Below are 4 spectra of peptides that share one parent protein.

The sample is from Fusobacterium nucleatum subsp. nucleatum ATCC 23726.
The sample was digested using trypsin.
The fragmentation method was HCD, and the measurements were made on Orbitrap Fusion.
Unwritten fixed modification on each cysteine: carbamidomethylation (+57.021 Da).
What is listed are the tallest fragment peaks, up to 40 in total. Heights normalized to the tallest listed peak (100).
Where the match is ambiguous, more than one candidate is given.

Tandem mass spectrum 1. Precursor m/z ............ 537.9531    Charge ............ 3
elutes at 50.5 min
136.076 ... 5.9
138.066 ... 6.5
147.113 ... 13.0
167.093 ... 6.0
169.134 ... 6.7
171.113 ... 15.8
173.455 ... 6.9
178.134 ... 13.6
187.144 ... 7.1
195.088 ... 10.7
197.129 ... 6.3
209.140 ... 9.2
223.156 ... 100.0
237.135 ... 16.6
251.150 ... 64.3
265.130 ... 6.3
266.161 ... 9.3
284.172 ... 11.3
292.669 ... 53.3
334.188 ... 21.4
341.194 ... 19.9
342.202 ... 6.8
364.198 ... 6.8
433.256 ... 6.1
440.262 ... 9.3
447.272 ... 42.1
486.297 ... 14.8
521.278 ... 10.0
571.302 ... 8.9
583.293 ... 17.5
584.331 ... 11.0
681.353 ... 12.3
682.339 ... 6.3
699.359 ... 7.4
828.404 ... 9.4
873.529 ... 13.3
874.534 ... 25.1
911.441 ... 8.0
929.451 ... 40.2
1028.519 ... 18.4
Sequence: HIPVHVTEQMVGHK, probability 0.99
Interpreted peaks:
136.076 ... 5.9 <none>
138.066 ... 6.5 <none>
147.113 ... 13.0 <y1>
167.093 ... 6.0 <internal GH-CO>
169.134 ... 6.7 <internal PV-CO>
171.113 ... 15.8 <none>
173.455 ... 6.9 <none>
178.134 ... 13.6 <none>
187.144 ... 7.1 <none>
195.088 ... 10.7 <internal GH>
197.129 ... 6.3 <internal PV>
209.140 ... 9.2 <internal VH-CO>
223.156 ... 100.0 <a2>
237.135 ... 16.6 <internal VH>
251.150 ... 64.3 <b2>
265.130 ... 6.3 <none>
266.161 ... 9.3 <y2-H2O>
284.172 ... 11.3 <y2>
292.669 ... 53.3 <b5++>
334.188 ... 21.4 <internal PVH>
341.194 ... 19.9 <y3>
342.202 ... 6.8 <b6++>
364.198 ... 6.8 <none>
433.256 ... 6.1 <internal PVHV>
440.262 ... 9.3 <y4>
447.272 ... 42.1 <b4>
486.297 ... 14.8 <none>
521.278 ... 10.0 <b9++>
571.302 ... 8.9 <y5>
583.293 ... 17.5 <y10++>
584.331 ... 11.0 <b5>
681.353 ... 12.3 <y12++>
682.339 ... 6.3 <y6-NH3>
699.359 ... 7.4 <y6>
828.404 ... 9.4 <y7>
873.529 ... 13.3 <none>
874.534 ... 25.1 <none>
911.441 ... 8.0 <y8-H2O>
929.451 ... 40.2 <y8>
1028.519 ... 18.4 <y9>

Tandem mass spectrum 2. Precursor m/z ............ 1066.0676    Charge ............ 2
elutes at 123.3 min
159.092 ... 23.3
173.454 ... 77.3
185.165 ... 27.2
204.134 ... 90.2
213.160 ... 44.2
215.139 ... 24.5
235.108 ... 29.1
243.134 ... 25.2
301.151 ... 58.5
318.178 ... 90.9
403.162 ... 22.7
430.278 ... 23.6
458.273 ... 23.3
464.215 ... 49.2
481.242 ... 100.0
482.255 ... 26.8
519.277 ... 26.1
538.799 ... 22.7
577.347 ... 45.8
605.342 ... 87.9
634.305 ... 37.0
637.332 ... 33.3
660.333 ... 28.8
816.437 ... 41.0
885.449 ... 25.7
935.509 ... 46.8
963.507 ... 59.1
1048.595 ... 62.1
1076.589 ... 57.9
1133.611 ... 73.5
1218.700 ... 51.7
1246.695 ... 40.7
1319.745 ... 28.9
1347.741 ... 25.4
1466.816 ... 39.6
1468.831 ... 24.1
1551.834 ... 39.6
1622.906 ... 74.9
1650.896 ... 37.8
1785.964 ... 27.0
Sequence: RSTIFPNFIGLTFGVYNGK, probability 0.99
Interpreted peaks:
159.092 ... 23.3 <none>
173.454 ... 77.3 <none>
185.165 ... 27.2 <none>
204.134 ... 90.2 <y2>
213.160 ... 44.2 <none>
215.139 ... 24.5 <internal TI>
235.108 ... 29.1 <none>
243.134 ... 25.2 <none>
301.151 ... 58.5 <y3-NH3>
318.178 ... 90.9 <y3>
403.162 ... 22.7 <none>
430.278 ... 23.6 <a4>
458.273 ... 23.3 <b4>
464.215 ... 49.2 <y4-NH3>
481.242 ... 100.0 <y4>
482.255 ... 26.8 <none>
519.277 ... 26.1 <y10-H2O++>
538.799 ... 22.7 <b9++>
577.347 ... 45.8 <a5>
605.342 ... 87.9 <b5>
634.305 ... 37.0 <none>
637.332 ... 33.3 <y6>
660.333 ... 28.8 <none>
816.437 ... 41.0 <b7>
885.449 ... 25.7 <y8>
935.509 ... 46.8 <a8>
963.507 ... 59.1 <b8>
1048.595 ... 62.1 <a9>
1076.589 ... 57.9 <b9>
1133.611 ... 73.5 <b10>
1218.700 ... 51.7 <a11>
1246.695 ... 40.7 <b11>
1319.745 ... 28.9 <a12>
1347.741 ... 25.4 <b12>
1466.816 ... 39.6 <none>
1468.831 ... 24.1 <none>
1551.834 ... 39.6 <b14>
1622.906 ... 74.9 <a15>
1650.896 ... 37.8 <b15>
1785.964 ... 27.0 <none>

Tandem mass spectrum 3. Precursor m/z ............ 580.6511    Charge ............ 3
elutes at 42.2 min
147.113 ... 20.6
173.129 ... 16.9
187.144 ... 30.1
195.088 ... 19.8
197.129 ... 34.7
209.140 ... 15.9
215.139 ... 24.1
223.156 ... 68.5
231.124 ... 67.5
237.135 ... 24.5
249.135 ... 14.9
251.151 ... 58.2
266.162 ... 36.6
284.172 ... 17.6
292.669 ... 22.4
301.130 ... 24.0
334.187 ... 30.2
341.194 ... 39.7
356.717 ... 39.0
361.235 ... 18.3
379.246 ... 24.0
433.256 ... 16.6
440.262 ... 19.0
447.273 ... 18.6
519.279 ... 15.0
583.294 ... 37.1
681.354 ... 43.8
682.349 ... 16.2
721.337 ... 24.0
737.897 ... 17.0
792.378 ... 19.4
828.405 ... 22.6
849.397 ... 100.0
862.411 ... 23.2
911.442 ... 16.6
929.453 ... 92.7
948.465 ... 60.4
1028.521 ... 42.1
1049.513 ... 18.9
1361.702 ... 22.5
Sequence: KHIPVHVTEQMVGHK, probability 0.99
Interpreted peaks:
147.113 ... 20.6 <y1>
173.129 ... 16.9 <none>
187.144 ... 30.1 <none>
195.088 ... 19.8 <internal GH>
197.129 ... 34.7 <internal PV>
209.140 ... 15.9 <internal VH-CO>
215.139 ... 24.1 <none>
223.156 ... 68.5 <internal HI-CO>
231.124 ... 67.5 <none>
237.135 ... 24.5 <internal VH>
249.135 ... 14.9 <b2-NH3>
251.151 ... 58.2 <internal HI>
266.162 ... 36.6 <b2>
284.172 ... 17.6 <y2>
292.669 ... 22.4 <none>
301.130 ... 24.0 <none>
334.187 ... 30.2 <internal PVH>
341.194 ... 39.7 <y3>
356.717 ... 39.0 <b6++>
361.235 ... 18.3 <b3-H2O>
379.246 ... 24.0 <b3>
433.256 ... 16.6 <internal PVHV>
440.262 ... 19.0 <y4>
447.273 ... 18.6 <internal HIPV>
519.279 ... 15.0 <none>
583.294 ... 37.1 <y10++>
681.354 ... 43.8 <y12++>
682.349 ... 16.2 <none>
721.337 ... 24.0 <none>
737.897 ... 17.0 <y13++>
792.378 ... 19.4 <none>
828.405 ... 22.6 <y7>
849.397 ... 100.0 <none>
862.411 ... 23.2 <none>
911.442 ... 16.6 <y8-H2O>
929.453 ... 92.7 <y8>
948.465 ... 60.4 <none>
1028.521 ... 42.1 <y9>
1049.513 ... 18.9 <none>
1361.702 ... 22.5 <y12>

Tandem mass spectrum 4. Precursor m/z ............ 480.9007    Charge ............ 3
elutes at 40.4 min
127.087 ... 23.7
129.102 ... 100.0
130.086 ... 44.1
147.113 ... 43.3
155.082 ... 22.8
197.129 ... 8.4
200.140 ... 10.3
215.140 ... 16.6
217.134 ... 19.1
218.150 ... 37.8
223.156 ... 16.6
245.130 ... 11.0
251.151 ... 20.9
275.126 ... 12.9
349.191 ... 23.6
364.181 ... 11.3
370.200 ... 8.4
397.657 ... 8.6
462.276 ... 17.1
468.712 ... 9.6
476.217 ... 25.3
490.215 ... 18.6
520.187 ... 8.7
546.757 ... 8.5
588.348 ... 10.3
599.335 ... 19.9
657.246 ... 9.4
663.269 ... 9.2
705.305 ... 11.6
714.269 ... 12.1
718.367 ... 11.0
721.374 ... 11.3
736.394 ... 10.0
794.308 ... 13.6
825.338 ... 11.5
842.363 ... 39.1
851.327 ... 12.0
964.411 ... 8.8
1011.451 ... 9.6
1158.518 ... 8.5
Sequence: KGPFCDHHLMAK, probability 0.99
Interpreted peaks:
127.087 ... 23.7 <internal GP-CO>
129.102 ... 100.0 <y1-H2O>
130.086 ... 44.1 <y1-NH3>
147.113 ... 43.3 <y1>
155.082 ... 22.8 <internal GP>
197.129 ... 8.4 <none>
200.140 ... 10.3 <y2-H2O>
215.140 ... 16.6 <none>
217.134 ... 19.1 <internal PF-CO>
218.150 ... 37.8 <y2>
223.156 ... 16.6 <internal HL-CO>
245.130 ... 11.0 <internal PF>
251.151 ... 20.9 <internal HL>
275.126 ... 12.9 <internal HH>
349.191 ... 23.6 <y3>
364.181 ... 11.3 <none>
370.200 ... 8.4 <none>
397.657 ... 8.6 <none>
462.276 ... 17.1 <y4>
468.712 ... 9.6 <none>
476.217 ... 25.3 <none>
490.215 ... 18.6 <b8++>
520.187 ... 8.7 <internal PFCD>
546.757 ... 8.5 <b9++>
588.348 ... 10.3 <none>
599.335 ... 19.9 <y5>
657.246 ... 9.4 <internal PFCDH>
663.269 ... 9.2 <none>
705.305 ... 11.6 <b6>
714.269 ... 12.1 <none>
718.367 ... 11.0 <none>
721.374 ... 11.3 <none>
736.394 ... 10.0 <y6>
794.308 ... 13.6 <internal PFCDHH>
825.338 ... 11.5 <b7-NH3>
842.363 ... 39.1 <b7>
851.327 ... 12.0 <none>
964.411 ... 8.8 <none>
1011.451 ... 9.6 <y8>
1158.518 ... 8.5 <y9>

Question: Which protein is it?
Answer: Small ribosomal subunit protein uS19 (rpsS, Q8RIF9).

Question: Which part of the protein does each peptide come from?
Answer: KGPFCDHHLMAK (7-18), RSTIFPNFIGLTFGVYNGK (38-56), KHIPVHVTEQMVGHK (57-71), HIPVHVTEQMVGHK (58-71).

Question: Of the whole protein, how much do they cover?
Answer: 46 of the 91 residues, or 51%.